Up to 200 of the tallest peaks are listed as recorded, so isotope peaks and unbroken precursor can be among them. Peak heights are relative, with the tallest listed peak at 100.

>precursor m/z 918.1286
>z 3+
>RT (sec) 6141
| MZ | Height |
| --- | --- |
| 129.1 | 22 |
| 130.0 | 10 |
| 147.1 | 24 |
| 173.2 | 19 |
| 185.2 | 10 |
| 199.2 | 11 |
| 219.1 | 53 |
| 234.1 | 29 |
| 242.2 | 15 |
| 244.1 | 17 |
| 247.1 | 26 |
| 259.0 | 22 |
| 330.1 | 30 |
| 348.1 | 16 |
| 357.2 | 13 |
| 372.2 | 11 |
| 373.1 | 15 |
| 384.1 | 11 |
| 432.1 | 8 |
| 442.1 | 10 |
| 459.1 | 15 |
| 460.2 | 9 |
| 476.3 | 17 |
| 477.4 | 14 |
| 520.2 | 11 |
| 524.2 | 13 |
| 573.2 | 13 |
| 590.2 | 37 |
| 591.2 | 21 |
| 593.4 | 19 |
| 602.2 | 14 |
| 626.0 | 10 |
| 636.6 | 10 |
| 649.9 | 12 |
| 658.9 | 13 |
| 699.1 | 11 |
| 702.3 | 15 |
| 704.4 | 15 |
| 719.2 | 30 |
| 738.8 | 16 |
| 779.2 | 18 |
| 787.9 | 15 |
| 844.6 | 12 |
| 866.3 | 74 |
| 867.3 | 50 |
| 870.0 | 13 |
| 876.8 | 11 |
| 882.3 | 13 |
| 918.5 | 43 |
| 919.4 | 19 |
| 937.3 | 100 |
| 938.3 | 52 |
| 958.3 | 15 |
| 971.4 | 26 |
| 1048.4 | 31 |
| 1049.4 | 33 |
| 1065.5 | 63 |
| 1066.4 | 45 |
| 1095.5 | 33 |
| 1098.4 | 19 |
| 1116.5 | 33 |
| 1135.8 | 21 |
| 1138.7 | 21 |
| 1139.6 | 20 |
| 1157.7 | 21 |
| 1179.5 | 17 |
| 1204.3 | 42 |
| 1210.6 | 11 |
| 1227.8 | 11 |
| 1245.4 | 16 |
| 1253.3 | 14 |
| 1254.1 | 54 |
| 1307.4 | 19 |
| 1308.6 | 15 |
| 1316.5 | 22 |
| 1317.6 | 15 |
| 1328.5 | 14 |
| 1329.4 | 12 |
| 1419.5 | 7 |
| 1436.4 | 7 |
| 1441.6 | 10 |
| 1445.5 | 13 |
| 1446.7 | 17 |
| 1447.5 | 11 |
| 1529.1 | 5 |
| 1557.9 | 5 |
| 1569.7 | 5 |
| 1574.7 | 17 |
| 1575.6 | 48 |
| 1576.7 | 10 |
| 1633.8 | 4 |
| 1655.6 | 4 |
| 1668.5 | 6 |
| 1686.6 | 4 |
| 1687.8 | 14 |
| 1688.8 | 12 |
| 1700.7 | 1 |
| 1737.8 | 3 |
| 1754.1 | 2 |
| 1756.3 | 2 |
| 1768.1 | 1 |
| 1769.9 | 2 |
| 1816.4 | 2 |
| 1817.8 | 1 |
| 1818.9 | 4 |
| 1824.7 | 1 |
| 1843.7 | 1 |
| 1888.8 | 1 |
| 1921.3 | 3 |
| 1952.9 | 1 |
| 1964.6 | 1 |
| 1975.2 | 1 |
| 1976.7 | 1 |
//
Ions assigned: 147.1 [y1 +K] | 234.1 [y2 +S] | 476.3 [y4 +EL] | 590.2 [y5 +N] | 719.2 [y6 +E] | 866.3 [y7 +F] | 937.3 [y8 +A] | 1065.5 [y9 +Q] | 1095.5 [y19^2+] | 1138.7 [y20^2+ +S] | 1254.1 [y22^2+ +TE] | 247.1 [b2 +VF] | 348.1 [b3 +T] | 1116.5 [b10] | 602.2 [b11^2+ +S] | 1316.5 [b12 +I] | 658.9 [b12^2+] | 1574.7 [b14 +EE] | 787.9 [b14^2+] | 1687.8 [b15 +I] | 844.6 [b15^2+] | 129.1 [y1-H2O] | 573.2 [y5-NH3] | 702.3 [y6-NH3] | 1048.4 [y9-NH3] | 1098.4 [b10-H2O] | 649.9 [b12-H2O^2+] | 219.1 [a2] | 330.1 [b3-H2O or y3-NH3] | 459.1 [b4-H2O or y4-NH3] | 867.3 [y7 13C] | 938.3 [y8 13C] | 1066.4 [y9 13C] | 1317.6 [b12 13C] | 1688.8 [b15 13C]
Sequence: VFTESPDRIASIEEIQAFENELSK (0.99)
Modifications: none | Elemental formula: C121H190N30O43 | Monoisotopic mass: 2751.3603 Da | Mass error: +1.3 ppm | Matched intensity: 53% | Bonds covered: 16 of 23 | Neutral mass: 2751.364 Da

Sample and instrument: Biological source: Xenopus laevis. The protease used was trypsin. The spectra come from Orbitrap Fusion, and fragmentation was by HCD. Fragment masses are of low resolution, good to about 0.5 m/z.